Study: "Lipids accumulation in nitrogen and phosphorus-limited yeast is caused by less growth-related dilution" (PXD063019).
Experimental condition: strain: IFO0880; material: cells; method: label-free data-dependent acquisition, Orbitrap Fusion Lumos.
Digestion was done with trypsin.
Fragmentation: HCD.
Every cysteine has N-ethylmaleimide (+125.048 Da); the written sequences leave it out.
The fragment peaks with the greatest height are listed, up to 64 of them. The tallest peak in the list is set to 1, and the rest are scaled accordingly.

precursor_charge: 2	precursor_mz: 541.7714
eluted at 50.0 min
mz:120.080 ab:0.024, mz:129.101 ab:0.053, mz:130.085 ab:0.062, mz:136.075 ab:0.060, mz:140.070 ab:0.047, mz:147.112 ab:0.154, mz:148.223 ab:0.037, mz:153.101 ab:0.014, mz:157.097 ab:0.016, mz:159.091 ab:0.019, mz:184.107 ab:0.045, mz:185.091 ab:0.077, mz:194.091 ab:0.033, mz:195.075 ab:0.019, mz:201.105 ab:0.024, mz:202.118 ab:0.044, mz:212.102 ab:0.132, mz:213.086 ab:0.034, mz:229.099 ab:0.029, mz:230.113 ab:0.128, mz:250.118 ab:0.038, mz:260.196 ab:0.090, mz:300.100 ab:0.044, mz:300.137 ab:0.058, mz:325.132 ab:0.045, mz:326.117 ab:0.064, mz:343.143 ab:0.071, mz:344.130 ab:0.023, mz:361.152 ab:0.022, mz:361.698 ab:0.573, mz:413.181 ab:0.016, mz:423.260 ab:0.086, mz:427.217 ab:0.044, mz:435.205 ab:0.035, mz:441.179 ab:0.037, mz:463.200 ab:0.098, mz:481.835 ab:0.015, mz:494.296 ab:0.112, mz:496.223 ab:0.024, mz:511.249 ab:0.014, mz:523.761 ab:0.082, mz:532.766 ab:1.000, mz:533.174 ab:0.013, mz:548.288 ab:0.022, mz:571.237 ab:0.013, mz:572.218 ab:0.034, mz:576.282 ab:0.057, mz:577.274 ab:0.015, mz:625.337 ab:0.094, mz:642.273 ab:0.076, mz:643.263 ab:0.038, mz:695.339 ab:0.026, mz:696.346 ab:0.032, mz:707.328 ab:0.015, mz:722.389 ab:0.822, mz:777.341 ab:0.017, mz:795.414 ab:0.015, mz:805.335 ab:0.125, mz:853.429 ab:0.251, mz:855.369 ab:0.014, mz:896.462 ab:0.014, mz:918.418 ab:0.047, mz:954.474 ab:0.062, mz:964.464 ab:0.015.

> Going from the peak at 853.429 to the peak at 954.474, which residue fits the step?
The gap is 101.045, which matches threonine (T), residue mass 101.048.

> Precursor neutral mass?
That works out to 1081.528 Da: (m/z − 1.00728) × 2.

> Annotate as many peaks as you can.
147.112 = y1 +K; 260.196 = y2 +I; 423.260 = y3 +Y; 494.296 = y4 +A; 625.337 = y5 +M; 722.389 = y6 +P; 361.698 = y6(2+); 853.429 = y7 +M; 427.217 = y7(2+); 954.474 = y8 +T; 230.113 = b2 +QT; 361.152 = b3 +M; 129.101 = y1-H2O; 130.085 = y1-NH3; 212.102 = b2-H2O; 213.086 = b2-NH3; 343.143 = b3-H2O; 344.130 = b3-NH3; 441.179 = b4-NH3; 571.237 = b5-H2O; 572.218 = b5-NH3; 642.273 = b6-H2O; 805.335 = b7-H2O; 918.418 = b8-H2O; 202.118 = a2; 532.766 = p-H2O(2+); 201.105 = int(MP-CO); 229.099 = int(MP); 300.137 = int(PMA); 463.200 = int(PMAY); 576.282 = int(PMAYI); 136.075 = imm Y

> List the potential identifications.
QTMPMAYIK - 0.99